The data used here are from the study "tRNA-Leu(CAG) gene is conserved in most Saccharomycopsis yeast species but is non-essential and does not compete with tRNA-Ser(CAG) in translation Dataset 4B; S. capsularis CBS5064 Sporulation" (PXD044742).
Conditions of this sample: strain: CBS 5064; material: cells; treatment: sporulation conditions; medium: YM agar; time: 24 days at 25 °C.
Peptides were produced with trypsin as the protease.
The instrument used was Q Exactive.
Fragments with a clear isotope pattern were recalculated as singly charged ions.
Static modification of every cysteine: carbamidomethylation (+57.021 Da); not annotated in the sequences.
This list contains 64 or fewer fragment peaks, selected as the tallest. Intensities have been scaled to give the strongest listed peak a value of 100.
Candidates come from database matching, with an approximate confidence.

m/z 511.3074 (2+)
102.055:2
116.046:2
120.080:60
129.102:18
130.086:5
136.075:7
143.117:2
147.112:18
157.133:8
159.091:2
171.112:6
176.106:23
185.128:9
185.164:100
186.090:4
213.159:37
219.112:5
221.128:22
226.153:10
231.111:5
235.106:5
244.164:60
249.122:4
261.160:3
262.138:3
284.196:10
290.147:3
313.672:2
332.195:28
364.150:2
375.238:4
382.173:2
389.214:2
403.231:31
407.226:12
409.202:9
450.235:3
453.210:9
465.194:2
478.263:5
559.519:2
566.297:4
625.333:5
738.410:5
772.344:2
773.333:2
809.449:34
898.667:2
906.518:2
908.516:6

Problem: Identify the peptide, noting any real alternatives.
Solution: IVAIFAYPK (99%)

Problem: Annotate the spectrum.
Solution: y1 147.112, y2 244.164, y3 407.226, y4 478.263, y5 625.333, y6 738.410, y7 809.449, y8 908.516, b2 213.159, b3 284.196, y1-H2O 129.102, y1-NH3 130.086, y2-H2O 226.153, y3-H2O 389.214, a2 185.164, int VA-CO 143.117, int AI-CO 157.133, int VA 171.112, int AI 185.128, int FA 219.112, int AY 235.106, int IF 261.160, int AIF 332.195, int FAY 382.173, int AIFA 403.231, immonium F 120.080, immonium Y 136.075